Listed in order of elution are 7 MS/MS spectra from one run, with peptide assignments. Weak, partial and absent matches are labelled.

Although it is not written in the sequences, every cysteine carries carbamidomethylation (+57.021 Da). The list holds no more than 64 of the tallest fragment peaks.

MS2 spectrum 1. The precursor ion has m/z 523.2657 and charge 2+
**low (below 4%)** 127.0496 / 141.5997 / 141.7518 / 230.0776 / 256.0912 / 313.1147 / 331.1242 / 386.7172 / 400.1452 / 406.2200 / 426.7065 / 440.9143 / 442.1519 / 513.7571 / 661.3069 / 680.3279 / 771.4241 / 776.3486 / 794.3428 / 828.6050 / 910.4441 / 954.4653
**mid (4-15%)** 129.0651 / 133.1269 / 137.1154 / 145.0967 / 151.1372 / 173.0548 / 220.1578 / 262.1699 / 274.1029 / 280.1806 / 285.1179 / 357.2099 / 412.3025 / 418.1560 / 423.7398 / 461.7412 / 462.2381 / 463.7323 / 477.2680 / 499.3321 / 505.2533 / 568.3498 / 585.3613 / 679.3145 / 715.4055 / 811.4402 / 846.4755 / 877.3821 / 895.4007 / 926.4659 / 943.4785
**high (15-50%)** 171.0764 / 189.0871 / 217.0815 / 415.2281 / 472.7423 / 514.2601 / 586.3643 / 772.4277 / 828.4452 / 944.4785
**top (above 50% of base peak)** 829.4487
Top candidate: TDGGESSK[Label:2H(4)]EK[Label:2H(4)] [99%]
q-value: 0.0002 | Protein's organism: Homo sapiens | Order taken from the database: none
Assigned peaks: 151.1372 y(1) | 280.1806 y(2) | 412.3025 y(3) | 499.3321 y(4) | 586.3643 y(5) | 715.4055 y(6) | 772.4277 y(7) | 386.7172 y(7)++ | 829.4487 y(8) | 415.2281 y(8)++ | 944.4785 y(9) | 472.7423 y(9)++ | 217.0815 b(2) | 274.1029 b(3) | 331.1242 b(4) | 895.4007 b(9) | 133.1269 y(1)-H2O | 262.1699 y(2)-H2O | 568.3498 y(5)-H2O | 811.4402 y(8)-H2O | 406.2200 y(8)-H2O++ | 926.4659 y(9)-H2O | 463.7323 y(9)-H2O++ | 256.0912 b(3)-H2O | 313.1147 b(4)-H2O | 442.1519 b(5)-H2O | 877.3821 b(9)-H2O | 189.0871 a(2) | 514.2601 precursor-H2O++ | 173.0548 internal DG | 220.1578 internal SK[Label:2H(4)] | 230.0776 internal DGG

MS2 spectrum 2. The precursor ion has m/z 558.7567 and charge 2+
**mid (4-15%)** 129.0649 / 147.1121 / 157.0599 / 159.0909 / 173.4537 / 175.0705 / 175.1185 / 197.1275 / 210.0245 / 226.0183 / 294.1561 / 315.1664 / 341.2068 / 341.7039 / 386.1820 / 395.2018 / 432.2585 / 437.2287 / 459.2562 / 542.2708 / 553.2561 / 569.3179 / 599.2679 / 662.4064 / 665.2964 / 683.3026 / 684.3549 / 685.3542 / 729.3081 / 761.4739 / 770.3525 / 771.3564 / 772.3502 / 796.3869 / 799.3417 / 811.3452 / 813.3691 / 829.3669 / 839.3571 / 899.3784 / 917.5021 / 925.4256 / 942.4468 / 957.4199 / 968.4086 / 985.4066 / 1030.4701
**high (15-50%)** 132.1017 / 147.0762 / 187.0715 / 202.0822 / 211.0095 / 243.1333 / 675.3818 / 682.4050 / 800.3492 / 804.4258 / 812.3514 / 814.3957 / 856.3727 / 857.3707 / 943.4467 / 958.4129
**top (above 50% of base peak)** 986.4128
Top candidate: SSEER[Label:13C(6)15N(4)]EAGEI [99%]
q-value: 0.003 | Protein's organism: Homo sapiens | Order taken from the database: E6-A7
Assigned peaks: 132.1017 y(1) | 684.3549 y(6) | 942.4468 y(8) | 175.0705 b(2) | 599.2679 b(5) | 799.3417 b(7) | 856.3727 b(8) | 985.4066 b(9) | 243.1333 y(2)-H2O | 796.3869 y(7)-NH3 | 925.4256 y(8)-NH3 | 157.0599 b(2)-H2O | 839.3571 b(8)-NH3 | 147.0762 a(2) | 957.4199 a(9)

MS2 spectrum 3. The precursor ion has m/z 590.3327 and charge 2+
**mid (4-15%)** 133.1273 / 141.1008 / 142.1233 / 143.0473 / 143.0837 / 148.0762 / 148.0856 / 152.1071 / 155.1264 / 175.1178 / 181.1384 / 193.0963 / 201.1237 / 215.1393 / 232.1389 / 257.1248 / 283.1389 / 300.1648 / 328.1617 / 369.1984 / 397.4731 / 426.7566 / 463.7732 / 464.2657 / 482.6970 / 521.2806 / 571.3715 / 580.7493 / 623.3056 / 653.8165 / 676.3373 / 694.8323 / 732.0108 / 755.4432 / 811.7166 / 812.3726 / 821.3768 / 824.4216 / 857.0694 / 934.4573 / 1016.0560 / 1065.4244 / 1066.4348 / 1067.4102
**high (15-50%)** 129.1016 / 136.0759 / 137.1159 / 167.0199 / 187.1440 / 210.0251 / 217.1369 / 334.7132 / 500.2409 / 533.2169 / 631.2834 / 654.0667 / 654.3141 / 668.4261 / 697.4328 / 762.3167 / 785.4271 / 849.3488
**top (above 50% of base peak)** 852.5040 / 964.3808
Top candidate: AAGGAPSPPPPVR[Label:13C(6)] [99%]
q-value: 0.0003 | Protein's organism: Homo sapiens | Order taken from the database: P9-V12
Assigned peaks: 181.1384 y(1) | 571.3715 y(5) | 668.4261 y(6) | 334.7132 y(6)++ | 755.4432 y(7) | 852.5040 y(8) | 426.7566 y(8)++ | 143.0837 b(2) | 257.1248 b(4) | 328.1617 b(5) | 300.1648 a(5) | 283.1389 internal GGAP

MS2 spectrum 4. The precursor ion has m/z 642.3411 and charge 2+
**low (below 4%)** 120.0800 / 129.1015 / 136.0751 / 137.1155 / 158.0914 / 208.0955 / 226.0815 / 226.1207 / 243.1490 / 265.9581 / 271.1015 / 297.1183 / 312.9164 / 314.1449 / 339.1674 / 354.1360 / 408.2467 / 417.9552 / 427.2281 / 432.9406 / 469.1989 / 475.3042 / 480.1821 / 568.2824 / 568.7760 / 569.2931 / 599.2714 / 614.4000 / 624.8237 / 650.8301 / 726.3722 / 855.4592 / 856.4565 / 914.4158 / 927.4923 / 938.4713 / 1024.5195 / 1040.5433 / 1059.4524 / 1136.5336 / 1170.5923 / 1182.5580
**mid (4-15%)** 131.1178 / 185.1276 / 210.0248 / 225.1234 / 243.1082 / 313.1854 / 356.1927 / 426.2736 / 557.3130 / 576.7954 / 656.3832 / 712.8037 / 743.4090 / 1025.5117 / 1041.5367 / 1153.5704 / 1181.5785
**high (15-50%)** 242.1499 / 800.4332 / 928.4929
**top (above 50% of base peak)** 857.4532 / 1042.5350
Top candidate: IQNAGGSVMIQR[Label:13C(6)15N(4)] [99%]
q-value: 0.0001 | Order taken from the database: none
Assigned peaks: 185.1276 y(1) | 313.1854 y(2) | 426.2736 y(3) | 557.3130 y(4) | 656.3832 y(5) | 743.4090 y(6) | 800.4332 y(7) | 857.4532 y(8) | 928.4929 y(9) | 1042.5350 y(10) | 1170.5923 y(11) | 242.1499 b(2) | 356.1927 b(3) | 427.2281 b(4) | 1024.5195 y(10)-H2O | 1025.5117 y(10)-NH3 | 1153.5704 y(11)-NH3 | 576.7954 y(11)-H2O++ | 225.1234 b(2)-NH3 | 339.1674 b(3)-NH3 | 243.1082 internal QN | 314.1449 internal QNA

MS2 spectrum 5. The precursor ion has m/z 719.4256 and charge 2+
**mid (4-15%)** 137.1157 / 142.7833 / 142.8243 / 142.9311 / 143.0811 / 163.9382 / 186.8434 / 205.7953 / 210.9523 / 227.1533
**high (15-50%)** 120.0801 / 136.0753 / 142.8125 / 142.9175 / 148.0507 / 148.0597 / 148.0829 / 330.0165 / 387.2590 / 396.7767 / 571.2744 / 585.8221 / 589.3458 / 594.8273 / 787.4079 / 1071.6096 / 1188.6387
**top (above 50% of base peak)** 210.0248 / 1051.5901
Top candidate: K[Label:13C(6)15N(2)]IHPQTIIAGWR[Label:13C(6)15N(4)] [50%]
Assigned peaks: 1051.5901 y(9) | 1188.6387 y(10) | 594.8273 y(10)++ | 387.2590 b(3) | 585.8221 y(10)-H2O++

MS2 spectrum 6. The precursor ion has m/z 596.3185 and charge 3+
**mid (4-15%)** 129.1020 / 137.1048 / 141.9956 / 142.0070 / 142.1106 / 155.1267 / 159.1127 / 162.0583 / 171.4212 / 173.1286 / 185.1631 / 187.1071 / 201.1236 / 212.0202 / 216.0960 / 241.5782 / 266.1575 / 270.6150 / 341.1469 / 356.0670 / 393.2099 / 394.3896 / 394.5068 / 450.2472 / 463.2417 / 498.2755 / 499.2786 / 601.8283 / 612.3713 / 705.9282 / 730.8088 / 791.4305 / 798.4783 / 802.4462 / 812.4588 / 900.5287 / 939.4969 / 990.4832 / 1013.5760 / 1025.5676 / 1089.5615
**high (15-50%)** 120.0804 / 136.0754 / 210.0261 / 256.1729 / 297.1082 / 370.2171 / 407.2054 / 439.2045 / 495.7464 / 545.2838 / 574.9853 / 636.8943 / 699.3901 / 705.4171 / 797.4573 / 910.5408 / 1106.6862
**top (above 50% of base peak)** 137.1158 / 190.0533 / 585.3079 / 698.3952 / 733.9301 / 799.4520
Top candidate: not identified

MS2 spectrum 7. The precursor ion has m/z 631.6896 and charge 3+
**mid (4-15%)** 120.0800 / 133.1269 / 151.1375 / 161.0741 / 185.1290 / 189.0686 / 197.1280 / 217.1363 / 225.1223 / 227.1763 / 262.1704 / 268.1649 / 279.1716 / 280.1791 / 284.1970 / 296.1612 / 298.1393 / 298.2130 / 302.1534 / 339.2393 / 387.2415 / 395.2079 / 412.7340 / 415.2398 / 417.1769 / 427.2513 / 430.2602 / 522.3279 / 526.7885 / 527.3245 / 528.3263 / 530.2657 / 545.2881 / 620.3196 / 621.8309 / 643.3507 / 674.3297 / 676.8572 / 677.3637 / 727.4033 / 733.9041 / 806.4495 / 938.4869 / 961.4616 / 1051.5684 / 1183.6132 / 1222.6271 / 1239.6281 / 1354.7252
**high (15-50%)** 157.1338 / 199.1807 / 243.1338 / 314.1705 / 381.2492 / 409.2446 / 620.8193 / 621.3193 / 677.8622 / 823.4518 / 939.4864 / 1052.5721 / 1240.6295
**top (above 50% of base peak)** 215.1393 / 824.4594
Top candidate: ELAILLGMLDPAEK[Label:2H(4)]DEK[Label:2H(4)] [99%]
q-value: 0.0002 | Protein's organism: Homo sapiens | Order taken from the database: E1-L2, A12-E13
Assigned peaks: 151.1375 y(1) | 280.1791 y(2) | 395.2079 y(3) | 527.3245 y(4) | 727.4033 y(6) | 824.4594 y(7) | 412.7340 y(7)++ | 939.4864 y(8) | 1052.5721 y(9) | 526.7885 y(9)++ | 1183.6132 y(10) | 1240.6295 y(11) | 620.8193 y(11)++ | 677.3637 y(12)++ | 733.9041 y(13)++ | 243.1338 b(2) | 314.1705 b(3) | 427.2513 b(4) | 133.1269 y(1)-H2O | 262.1704 y(2)-H2O | 806.4495 y(7)-H2O | 1222.6271 y(11)-H2O | 225.1223 b(2)-H2O | 296.1612 b(3)-H2O | 409.2446 b(4)-H2O | 522.3279 b(5)-H2O | 215.1393 a(2) | 157.1338 internal LA-CO | 161.0741 internal GM-CO | 185.1290 internal LA | 189.0686 internal GM | 199.1807 internal IL-CO | 227.1763 internal IL | 284.1970 internal LLG | 298.1393 internal PAE | 298.2130 internal LAI | 302.1534 internal LGM | 415.2398 internal LLGM | 417.1769 internal GMLD | 430.2602 internal PAEK[Label:2H(4)] | 545.2881 internal PAEK[Label:2H(4)]D | 674.3297 internal PAEK[Label:2H(4)]DE | 621.3193 y(11)++ M+1 | 677.8622 y(12)++ M+1

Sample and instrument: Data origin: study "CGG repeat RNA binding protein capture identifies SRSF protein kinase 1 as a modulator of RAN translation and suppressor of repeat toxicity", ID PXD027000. Species of origin: Homo sapiens. The study captures proteins bound to CGG repeat RNA inside cells to find regulators of repeat-associated non-AUG (RAN) translation in FXTAS. HEK293T cells were SILAC-labelled, with light cells expressing a PP7-tagged AUG-nLuc control RNA, medium cells a CGG100 repeat RNA and heavy cells a GGGGCC70 repeat RNA. Tagged RNAs were pulled down via FLAG-tagged PP7 coat protein under basal conditions or after thapsigargin-induced stress, in two independent experiments. Triplex SILAC HEK293T, PP7-tagged RNA baits captured with PCP-3xFLAG on M2 FLAG beads; on-bead DTT reduction and trypsin digestion; 50 cm PepMap C18 nano-LC, 180 min gradient; Orbitrap Fusion. Recorded for this sample: strain: HEK293T; material: cells; extract: FLAG pull-down of PP7-tagged RNA. Enzymatic digestion was performed using trypsin. The measurements used Orbitrap Fusion as the mass spectrometer and HCD for fragmentation.